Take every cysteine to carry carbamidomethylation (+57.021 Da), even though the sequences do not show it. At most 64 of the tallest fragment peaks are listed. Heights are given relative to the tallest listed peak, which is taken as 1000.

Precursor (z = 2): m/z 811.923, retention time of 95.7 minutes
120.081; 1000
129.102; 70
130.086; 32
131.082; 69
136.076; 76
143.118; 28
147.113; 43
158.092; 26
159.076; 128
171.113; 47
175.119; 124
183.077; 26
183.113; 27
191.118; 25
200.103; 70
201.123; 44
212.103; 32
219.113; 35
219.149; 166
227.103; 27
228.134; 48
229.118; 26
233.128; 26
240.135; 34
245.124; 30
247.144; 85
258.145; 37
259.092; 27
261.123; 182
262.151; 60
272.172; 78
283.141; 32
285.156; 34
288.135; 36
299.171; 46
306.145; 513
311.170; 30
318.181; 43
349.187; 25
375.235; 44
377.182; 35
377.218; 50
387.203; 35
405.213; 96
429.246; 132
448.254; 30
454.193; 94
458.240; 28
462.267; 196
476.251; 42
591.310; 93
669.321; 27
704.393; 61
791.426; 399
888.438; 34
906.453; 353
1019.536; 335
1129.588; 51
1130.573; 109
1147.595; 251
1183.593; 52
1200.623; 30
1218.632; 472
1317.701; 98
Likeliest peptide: SAFVAQLDSLESLSR (99%)
Chemical formula: C70H115N19O25
Bond coverage: 13 of 14
Source protein: Acetyl-coenzyme A carboxylase carboxyl transferase subunit alpha (accA, Q99TG3)
Taxon: Staphylococcus aureus
Observed mass: 1621.831 Da
Annotation: {"175.119": "y1 +R", "262.151": "y2 +S", "375.235": "y3 +L", "462.267": "y4 +S", "591.310": "y5 +E", "704.393": "y6 +L", "791.426": "y7 +S", "906.453": "y8 +D", "1019.536": "y9 +L", "1147.595": "y10 +Q", "1218.632": "y11 +A", "1317.701": "y12 +V", "159.076": "b2 +SA", "306.145": "b3 +F", "405.213": "b4 +V", "476.251": "b5 +A", "158.092": "y1-NH3", "245.124": "y2-NH3", "888.438": "y8-H2O", "1129.588": "y10-H2O", "1130.573": "y10-NH3", "1200.623": "y11-H2O", "288.135": "b3-H2O", "387.203": "b4-H2O", "458.240": "b5-H2O", "131.082": "a2", "377.218": "a4", "448.254": "a5", "143.118": "VA-CO internal", "171.113": "VA internal", "183.113": "SL-H2O internal", "191.118": "AF-CO internal", "200.103": "AQ internal", "201.123": "SL internal", "219.113": "AF internal", "219.149": "FV-CO internal", "229.118": "LD internal", "247.144": "FV internal", "299.171": "VAQ internal", "318.181": "AFV internal", "120.081": "immonium F"}

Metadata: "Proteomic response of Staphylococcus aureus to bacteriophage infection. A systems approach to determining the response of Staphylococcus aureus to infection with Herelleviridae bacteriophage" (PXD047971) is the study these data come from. The sample material stems from Staphylococcus aureus. Experimental condition: strain: SA191REV (sequence type 239); material: cells; medium: LB. Protease used: trypsin. MS used: Q Exactive HF.